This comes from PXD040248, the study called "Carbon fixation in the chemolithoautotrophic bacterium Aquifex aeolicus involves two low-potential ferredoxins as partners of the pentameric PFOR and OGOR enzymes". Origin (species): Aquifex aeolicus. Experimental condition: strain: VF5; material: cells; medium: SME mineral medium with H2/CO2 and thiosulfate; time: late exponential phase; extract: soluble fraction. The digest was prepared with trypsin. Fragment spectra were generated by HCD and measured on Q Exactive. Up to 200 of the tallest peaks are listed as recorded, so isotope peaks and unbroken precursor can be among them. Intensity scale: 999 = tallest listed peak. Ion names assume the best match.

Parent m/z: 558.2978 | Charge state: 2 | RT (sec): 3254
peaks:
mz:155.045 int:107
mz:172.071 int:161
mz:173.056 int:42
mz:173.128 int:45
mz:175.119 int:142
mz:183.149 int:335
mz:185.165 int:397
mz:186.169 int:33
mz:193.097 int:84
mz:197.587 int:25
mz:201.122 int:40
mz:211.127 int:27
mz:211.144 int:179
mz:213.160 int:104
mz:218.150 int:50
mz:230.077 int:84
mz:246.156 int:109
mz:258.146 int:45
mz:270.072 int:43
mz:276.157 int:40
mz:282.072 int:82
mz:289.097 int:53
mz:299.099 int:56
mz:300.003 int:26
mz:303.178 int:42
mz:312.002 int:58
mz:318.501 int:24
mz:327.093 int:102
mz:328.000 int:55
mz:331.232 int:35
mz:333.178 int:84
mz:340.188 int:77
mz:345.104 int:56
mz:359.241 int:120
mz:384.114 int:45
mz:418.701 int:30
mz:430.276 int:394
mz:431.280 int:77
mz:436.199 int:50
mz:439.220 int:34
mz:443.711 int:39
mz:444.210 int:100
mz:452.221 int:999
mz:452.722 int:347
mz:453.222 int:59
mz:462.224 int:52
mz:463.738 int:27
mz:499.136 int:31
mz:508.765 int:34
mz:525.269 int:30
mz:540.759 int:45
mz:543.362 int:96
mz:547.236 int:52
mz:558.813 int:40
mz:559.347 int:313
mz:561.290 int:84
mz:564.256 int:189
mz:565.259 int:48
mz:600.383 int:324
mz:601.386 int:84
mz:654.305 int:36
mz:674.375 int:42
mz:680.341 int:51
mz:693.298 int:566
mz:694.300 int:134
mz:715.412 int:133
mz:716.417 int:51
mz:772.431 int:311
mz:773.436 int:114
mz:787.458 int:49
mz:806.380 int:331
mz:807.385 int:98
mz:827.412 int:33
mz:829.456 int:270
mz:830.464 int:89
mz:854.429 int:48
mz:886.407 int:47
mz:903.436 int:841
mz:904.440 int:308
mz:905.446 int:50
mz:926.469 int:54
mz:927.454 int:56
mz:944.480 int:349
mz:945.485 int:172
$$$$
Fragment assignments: 175.119 = y1 +R; 436.199 = y3 +C[+71.0371]S; 564.256 = y4 +Q; 693.298 = y5 +E; 806.380 = y6 +L; 903.436 = y7 +P; 452.221 = y7^2+; 508.765 = y8^2+ +I; 213.160 = b2 +VI; 547.236 = y4-NH3; 886.407 = y7-NH3; 443.711 = y7-NH3^2+; 185.165 = a2; 183.149 = internal IP-CO; 211.144 = internal IP; 340.188 = internal PLE; 186.169 = a2 isotope; 452.722 = y7^2+ isotope; 453.222 = y7^2+ 2nd isotope; 565.259 = y4 isotope; 694.300 = y5 isotope; 807.385 = y6 isotope; 904.440 = y7 isotope; 905.446 = y7 2nd isotope
Best candidate: VIPLEQC[+71.0371]SR (likely, 70%); something else (unlikely, 30%)
Observed mass: 1114.581 Da